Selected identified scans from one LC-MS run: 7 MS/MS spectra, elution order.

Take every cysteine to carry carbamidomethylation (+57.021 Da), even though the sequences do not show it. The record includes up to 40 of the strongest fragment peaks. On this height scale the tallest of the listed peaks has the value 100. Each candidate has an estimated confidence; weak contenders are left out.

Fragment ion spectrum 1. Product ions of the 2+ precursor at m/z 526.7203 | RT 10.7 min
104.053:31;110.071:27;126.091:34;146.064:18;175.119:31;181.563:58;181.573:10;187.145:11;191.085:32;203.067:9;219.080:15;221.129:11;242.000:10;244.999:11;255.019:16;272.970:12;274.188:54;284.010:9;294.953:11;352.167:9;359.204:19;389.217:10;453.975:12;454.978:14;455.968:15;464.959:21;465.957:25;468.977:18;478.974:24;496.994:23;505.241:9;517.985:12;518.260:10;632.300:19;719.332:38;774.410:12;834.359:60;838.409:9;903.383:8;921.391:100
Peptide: MSDSNEDVR
Confidence: 99%
Fragment assignments: 104.05 M immonium, 175.12 y1, 191.09 a2, 203.07 internal-SD, 219.08 b2, 274.19 y2, 389.22 y3, 518.26 y4, 632.30 y5, 719.33 y6, 834.36 y7, 903.38 y8-18, 921.39 y8

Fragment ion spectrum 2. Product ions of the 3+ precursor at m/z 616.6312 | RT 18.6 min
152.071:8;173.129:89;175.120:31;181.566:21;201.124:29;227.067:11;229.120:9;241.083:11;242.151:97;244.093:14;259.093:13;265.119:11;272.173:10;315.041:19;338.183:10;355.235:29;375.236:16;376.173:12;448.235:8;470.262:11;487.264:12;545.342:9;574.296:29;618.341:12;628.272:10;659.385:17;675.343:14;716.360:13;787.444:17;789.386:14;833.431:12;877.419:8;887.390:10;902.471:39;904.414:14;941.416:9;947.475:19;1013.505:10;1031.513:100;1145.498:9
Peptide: IGSK(ac)SSNVEDNTSSQPR
Confidence: 85%
Other possibilities: (ac)-IGSKSSNVEDNTSSQPR (prob. 15%)
Fragment assignments for the leading candidate: 175.12 y1, 272.17 y2, 487.26 y4, 574.30 y5, 675.34 y6, 716.36 b7, 789.39 y7, 887.39 y8-17, 904.41 y8

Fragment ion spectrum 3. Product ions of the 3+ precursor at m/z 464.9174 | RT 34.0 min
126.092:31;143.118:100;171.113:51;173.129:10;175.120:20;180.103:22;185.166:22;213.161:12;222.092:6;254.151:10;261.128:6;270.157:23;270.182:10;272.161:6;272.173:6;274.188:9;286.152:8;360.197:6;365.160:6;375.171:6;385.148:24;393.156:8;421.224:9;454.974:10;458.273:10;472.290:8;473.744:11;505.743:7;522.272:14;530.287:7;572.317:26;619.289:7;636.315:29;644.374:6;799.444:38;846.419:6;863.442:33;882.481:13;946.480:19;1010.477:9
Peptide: AVVLM(ox)GK(ac)NTM(ox)VR
Confidence: 99%
Fragment assignments: 126.09 K(ac)-17 immonium, 143.12 a2, 171.11 b2, 175.12 y1, 185.17 internal-VL-28, 213.16 internal-VL, 261.13 internal-LM(ox), 270.18 b3, 274.19 y2, 360.20 internal-VLM(ox), 375.17 internal-M(ox)GK(ac), 421.22 y3, 458.27 y4-64, 473.74 y8-64^2, 505.74 y8^2, 522.27 y4, 572.32 y5-64, 619.29 y5-17, 636.32 y5, 799.44 y7-64, 846.42 y7-17, 863.44 y7, 946.48 y8-64, 1010.48 y8

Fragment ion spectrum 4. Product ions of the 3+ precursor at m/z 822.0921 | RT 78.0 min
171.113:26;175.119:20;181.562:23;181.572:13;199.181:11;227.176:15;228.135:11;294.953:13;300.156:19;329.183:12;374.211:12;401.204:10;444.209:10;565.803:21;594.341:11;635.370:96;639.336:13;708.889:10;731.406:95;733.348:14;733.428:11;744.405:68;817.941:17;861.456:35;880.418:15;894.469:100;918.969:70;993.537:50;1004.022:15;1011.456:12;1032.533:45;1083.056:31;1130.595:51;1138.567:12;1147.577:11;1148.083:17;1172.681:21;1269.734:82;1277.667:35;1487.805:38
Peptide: GLETGK(ac)DSFPIFHVYPTSSLAR
Confidence: 99%
Fragment assignments: 171.11 b2, 175.12 y1, 228.14 internal-GK(ac), 300.16 b3, 329.18 internal-TGK(ac), 401.20 b4, 444.21 internal-TGK(ac)D, 565.80 y10^2, 594.34 internal-PIFHV, 639.34 y11^2, 731.41 y7, 744.41 y13^2, 817.94 y14^2, 861.46 y15^2, 894.47 y8, 918.97 y16^2, 993.54 y9, 1004.02 y17^2, 1032.53 y18^2, 1083.06 y19^2, 1130.60 y10, 1138.57 y20-18^2, 1147.58 y20^2, 1148.08 y20^2 13C, 1277.67 y11, 1487.81 y13

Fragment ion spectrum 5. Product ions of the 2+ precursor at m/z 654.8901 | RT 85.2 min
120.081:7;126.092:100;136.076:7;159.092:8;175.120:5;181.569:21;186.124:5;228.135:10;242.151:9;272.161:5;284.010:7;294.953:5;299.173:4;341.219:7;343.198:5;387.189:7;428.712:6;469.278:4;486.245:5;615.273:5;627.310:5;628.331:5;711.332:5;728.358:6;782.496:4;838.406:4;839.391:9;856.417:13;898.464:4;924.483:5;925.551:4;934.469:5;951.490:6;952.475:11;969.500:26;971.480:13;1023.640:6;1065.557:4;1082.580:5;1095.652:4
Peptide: NVK(ac)FLTYLIR
Confidence: 90%
Fragment assignments: 120.08 F immonium, 126.09 K(ac)-17 immonium, 136.08 Y immonium, 175.12 y1, 186.12 a2, 925.55 y7, 1095.65 y8

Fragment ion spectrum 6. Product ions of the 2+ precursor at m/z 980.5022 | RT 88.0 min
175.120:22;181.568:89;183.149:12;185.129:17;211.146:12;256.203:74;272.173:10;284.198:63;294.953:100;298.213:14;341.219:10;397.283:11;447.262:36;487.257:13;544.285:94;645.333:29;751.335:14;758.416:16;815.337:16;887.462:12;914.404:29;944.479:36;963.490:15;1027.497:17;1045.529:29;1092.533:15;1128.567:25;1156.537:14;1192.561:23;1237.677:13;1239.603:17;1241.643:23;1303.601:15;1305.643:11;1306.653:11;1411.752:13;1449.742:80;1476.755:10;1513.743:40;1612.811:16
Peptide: K(ac)LYPLFEIVSNEM(ox)YR
Confidence: 99%
Fragment assignments: 175.12 y1, 256.20 a2, 284.20 b2, 447.26 b3, 487.26 internal-PLFE, 751.34 y6-64, 815.34 y6, 914.40 y7, 963.49 y8-64, 1027.50 y8, 1092.53 y9-64, 1156.54 y9, 1239.60 y10-64, 1303.60 y10, 1449.74 y12-64, 1513.74 y12, 1612.81 y13-64

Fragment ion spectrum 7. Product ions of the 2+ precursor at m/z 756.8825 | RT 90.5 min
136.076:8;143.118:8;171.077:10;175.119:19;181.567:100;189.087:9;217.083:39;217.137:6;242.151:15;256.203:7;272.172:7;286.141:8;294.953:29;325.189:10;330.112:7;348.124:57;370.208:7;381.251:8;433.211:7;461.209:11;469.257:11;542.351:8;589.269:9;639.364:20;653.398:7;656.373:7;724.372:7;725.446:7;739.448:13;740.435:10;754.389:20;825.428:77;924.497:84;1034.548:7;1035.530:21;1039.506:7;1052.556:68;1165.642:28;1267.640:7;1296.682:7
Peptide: TDMLQVADK(ac)FFR
Confidence: 99%
Fragment assignments: 143.12 K(ac) immonium, 175.12 y1, 189.09 a2, 217.08 b2, 242.15 internal-LQ, 286.14 internal-DK(ac), 330.11 b3-18, 348.12 b3, 433.21 a4, 461.21 b4, 469.26 y3, 589.27 b5, 639.36 y4, 754.39 y5, 825.43 y6, 924.50 y7, 1034.55 y8-18, 1035.53 y8-17, 1052.56 y8, 1165.64 y9, 1296.68 y10

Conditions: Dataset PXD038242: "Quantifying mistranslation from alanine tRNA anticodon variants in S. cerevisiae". Species of origin: Saccharomyces cerevisiae. Experimental condition: material: cells; medium: medium lacking leucine and uracil. Digestion of the proteins employed trypsin. MS instrument: Orbitrap Eclipse | fragmentation: HCD.